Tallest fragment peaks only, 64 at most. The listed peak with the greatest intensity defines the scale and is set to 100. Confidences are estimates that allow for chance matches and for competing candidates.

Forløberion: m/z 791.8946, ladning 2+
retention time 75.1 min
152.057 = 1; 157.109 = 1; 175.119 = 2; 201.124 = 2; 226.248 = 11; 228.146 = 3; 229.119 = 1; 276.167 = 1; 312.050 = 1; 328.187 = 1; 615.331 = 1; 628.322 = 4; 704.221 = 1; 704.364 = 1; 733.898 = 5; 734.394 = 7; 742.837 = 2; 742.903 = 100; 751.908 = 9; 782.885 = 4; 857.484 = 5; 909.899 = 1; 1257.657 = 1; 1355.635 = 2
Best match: RAPSFS(ph)GPLNLSTR, probability 60%; RAPS(ph)FSGPLNLSTR, probability 30%
Fragment matches for the leading candidate:
175.12: y1
276.17: y2
857.48: y8
1355.64: y12
228.15: b2
157.11: y1-H2O
1257.66: y12-H3PO4
628.32: b6-H3PO4
742.90: p-H3PO4++
782.89: p-H2O++
201.12: internal-LS

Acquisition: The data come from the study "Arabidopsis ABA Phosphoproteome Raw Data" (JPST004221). organism=Arabidopsis thaliana. Experimental condition: strain: Col-0; genotype: wild type; material: shoot; treatment: abscisic acid (ABA); dose: 50 µM; time: 90 min; extract: phosphopeptide enrichment (HAMMOC). The digesting enzyme was trypsin. Acquisition details: instrument Q Exactive, fragmentation HCD.